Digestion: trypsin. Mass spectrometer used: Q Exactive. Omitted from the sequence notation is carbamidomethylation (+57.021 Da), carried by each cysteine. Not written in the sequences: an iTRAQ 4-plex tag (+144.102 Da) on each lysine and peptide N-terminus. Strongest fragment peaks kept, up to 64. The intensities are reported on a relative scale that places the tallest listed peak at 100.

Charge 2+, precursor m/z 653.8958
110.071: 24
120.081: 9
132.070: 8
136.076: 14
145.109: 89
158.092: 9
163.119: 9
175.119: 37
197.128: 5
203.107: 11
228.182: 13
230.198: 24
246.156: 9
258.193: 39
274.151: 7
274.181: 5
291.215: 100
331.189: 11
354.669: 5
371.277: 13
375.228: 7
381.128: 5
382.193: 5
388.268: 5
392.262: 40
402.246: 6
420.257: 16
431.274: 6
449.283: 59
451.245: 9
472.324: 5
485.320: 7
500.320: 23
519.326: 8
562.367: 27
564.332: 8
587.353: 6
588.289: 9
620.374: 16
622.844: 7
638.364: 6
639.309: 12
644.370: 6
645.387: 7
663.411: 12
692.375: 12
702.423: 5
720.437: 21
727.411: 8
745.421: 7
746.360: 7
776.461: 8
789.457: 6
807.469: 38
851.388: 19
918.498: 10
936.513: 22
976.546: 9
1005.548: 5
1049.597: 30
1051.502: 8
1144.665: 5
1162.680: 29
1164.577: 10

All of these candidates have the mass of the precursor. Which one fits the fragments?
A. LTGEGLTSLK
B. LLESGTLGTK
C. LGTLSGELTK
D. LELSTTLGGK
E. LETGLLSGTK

LLESGTLGTK (B). Matches (b and y ions) = 3 for A, 15 for B, 4 for C, 8 for D and 5 for E.

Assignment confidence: 99%
Fragment annotation:
145.109: tag ion
230.198: a1
258.193: b1
291.215: y1
371.277: b2
392.262: y2
431.274: y3-18
449.283: y3
472.324: a3
500.320: b3
562.367: y4
587.353: b4
644.370: b5
645.387: precursor-17^2+
663.411: y5
702.423: y6-18
720.437: y6
727.411: b6-18
745.421: b6
789.457: y7-18
807.469: y7
918.498: y8-18
936.513: y8
1049.597: y9